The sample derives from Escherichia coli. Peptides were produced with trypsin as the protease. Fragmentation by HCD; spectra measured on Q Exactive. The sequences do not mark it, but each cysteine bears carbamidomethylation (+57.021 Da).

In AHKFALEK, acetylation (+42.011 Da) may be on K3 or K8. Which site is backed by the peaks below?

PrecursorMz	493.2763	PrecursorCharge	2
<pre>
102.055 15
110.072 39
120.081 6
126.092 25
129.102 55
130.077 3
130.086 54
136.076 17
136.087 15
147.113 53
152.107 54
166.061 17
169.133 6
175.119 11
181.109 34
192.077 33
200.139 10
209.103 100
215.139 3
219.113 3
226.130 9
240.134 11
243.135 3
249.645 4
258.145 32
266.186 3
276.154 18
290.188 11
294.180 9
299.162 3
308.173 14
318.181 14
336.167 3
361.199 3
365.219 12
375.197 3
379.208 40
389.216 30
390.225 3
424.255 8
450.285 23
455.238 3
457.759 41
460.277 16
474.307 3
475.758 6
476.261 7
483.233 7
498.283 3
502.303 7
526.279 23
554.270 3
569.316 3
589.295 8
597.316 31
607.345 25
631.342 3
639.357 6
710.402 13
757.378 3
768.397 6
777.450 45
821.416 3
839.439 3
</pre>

The observation of y1 at 147.113, b3 at 379.208 and b5 at 597.316 is consistent with K3 and inconsistent with K8. Result: site K3, AHK[Acetyl]FALEK.

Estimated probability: 0.90
Identified fragments: 102.055 immonium E | 110.072 immonium H | 120.081 immonium F | 126.092 immonium K(ac)-17 | 129.102 y1-18 | 130.086 y1-17 | 147.113 y1 | 181.109 a2 | 209.103 b2 | 215.139 internal LE-28 | 219.113 internal FA | 243.135 internal LE | 258.145 y2-18 | 276.154 y2 | 290.188 internal K[Acetyl]F-28 | 299.162 b5(2+) | 308.173 internal HK[Acetyl] | 318.181 internal K[Acetyl]F | 361.199 b3-18 | 379.208 b3 | 389.216 internal K[Acetyl]FA | 455.238 internal HK[Acetyl]F | 457.759 y7(2+) | 460.277 y4 | 498.283 a4 | 502.303 internal K[Acetyl]FAL | 526.279 b4 | 569.316 a5 | 597.316 b5 | 607.345 y5 | 710.402 b6 | 777.450 y6 | 839.439 b7